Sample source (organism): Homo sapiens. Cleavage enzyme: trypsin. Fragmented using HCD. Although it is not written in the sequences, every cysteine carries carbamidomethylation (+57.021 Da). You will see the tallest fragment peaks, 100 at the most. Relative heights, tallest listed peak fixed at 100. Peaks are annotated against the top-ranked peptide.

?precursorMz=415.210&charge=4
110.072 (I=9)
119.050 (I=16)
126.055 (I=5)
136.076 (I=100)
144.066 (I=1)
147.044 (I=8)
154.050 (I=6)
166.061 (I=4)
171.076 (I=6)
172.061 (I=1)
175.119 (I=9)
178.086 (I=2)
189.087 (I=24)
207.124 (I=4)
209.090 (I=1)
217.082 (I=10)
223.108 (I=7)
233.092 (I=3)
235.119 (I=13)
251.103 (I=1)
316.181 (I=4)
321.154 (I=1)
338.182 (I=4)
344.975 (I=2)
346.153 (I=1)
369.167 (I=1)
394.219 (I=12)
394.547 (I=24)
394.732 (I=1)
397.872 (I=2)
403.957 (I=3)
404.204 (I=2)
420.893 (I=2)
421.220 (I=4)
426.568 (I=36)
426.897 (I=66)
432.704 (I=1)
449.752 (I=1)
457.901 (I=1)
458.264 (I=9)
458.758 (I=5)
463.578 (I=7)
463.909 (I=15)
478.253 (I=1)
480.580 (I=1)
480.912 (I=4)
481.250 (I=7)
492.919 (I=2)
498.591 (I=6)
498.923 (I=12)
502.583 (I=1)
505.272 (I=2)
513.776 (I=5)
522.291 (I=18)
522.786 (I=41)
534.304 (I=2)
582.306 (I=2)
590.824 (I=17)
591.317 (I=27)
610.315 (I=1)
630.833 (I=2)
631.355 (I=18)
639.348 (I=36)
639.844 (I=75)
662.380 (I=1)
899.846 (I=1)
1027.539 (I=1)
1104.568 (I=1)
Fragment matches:
m/z 175.119: y1+ +R
m/z 338.182: y2+ +Y
m/z 534.304: y4+ +PV
m/z 631.355: y5+ +P
m/z 316.181: y5++
m/z 458.264: y7++ +QR
m/z 522.786: y8++ +Q(+0.98)
m/z 591.317: y9++ +H
m/z 394.547: y9+++
m/z 639.844: y10++ +P
m/z 426.897: y10+++
m/z 498.923: y12+++ +SE
m/z 251.103: b2+ +YS
m/z 321.154: y2-NH3+
m/z 449.752: y7-NH3++
m/z 1027.539: y8-NH3+
m/z 233.092: b2-H2O+
m/z 223.108: a2+
m/z 189.087: int SE-CO
m/z 207.124: int PH-CO
m/z 217.082: int SE
m/z 235.119: int PH
m/z 110.072: H immonium
m/z 136.076: Y immonium
Best hit: YSEPHQ(+0.98)QRPPVYR - uncertain or YSEPHQQ(+0.98)RPPVYR - outside chance or YSEPHQQRPPVYR isolated at M+1 - outside chance
Taxon: Homo sapiens
Neutral mass: 1656.811 Da